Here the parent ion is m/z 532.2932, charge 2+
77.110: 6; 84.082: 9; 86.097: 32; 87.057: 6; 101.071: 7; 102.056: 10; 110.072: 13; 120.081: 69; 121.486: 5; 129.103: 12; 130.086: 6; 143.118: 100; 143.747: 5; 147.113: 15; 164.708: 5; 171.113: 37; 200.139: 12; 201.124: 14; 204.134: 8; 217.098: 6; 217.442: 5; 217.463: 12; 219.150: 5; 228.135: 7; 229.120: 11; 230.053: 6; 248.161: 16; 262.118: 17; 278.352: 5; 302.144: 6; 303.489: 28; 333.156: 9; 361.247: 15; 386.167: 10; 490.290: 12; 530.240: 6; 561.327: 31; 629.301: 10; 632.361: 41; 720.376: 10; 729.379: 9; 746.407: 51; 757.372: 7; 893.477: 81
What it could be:
* AVFNAAELTK, confident, 99%
Molecular formula: C48H78N12O15 | Mass error: +0.8 ppm | Explained intensity: 75% | Bonds covered: 8 of 9 | Measured neutral mass: 1062.572 Da
Annotated peaks:
77.110: 6 [?]; 84.082: 9 [imm K-NH3]; 86.097: 32 [imm L/I]; 87.057: 6 [imm N]; 101.071: 7 [?]; 102.056: 10 [imm E]; 110.072: 13 [?]; 120.081: 69 [imm F]; 121.486: 5 [?]; 129.103: 12 [y1-H2O+]; 130.086: 6 [y1-NH3+]; 143.118: 100 [a2+]; 143.747: 5 [?]; 147.113: 15 [y1+]; 164.708: 5 [?]; 171.113: 37 [b2+]; 200.139: 12 [?]; 201.124: 14 [?]; 204.134: 8 [?]; 217.098: 6 [?]; 217.442: 5 [?]; 217.463: 12 [?]; 219.150: 5 [?]; 228.135: 7 [?]; 229.120: 11 [?]; 230.053: 6 [?]; 248.161: 16 [y2+]; 262.118: 17 [int. FN]; 278.352: 5 [?]; 302.144: 6 [?]; 303.489: 28 [?]; 333.156: 9 [int. FNA]; 361.247: 15 [y3+]; 386.167: 10 [int. NAAE]; 490.290: 12 [y4+]; 530.240: 6 [?]; 561.327: 31 [y5+]; 629.301: 10 [?]; 632.361: 41 [y6+]; 720.376: 10 [?]; 729.379: 9 [y7-NH3+]; 746.407: 51 [y7+]; 757.372: 7 [?]; 893.477: 81 [y8+]

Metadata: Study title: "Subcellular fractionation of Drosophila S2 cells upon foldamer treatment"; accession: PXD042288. Derived from Drosophila melanogaster. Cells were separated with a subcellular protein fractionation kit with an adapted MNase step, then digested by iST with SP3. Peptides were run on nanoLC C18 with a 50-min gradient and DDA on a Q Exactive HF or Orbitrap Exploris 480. Recorded for this sample: material: cultured cells; medium: Schneider's Drosophila medium; time: 48 h. Proteins were subjected to digestion with trypsin. MS/MS on Q Exactive HF, fragmentation by HCD.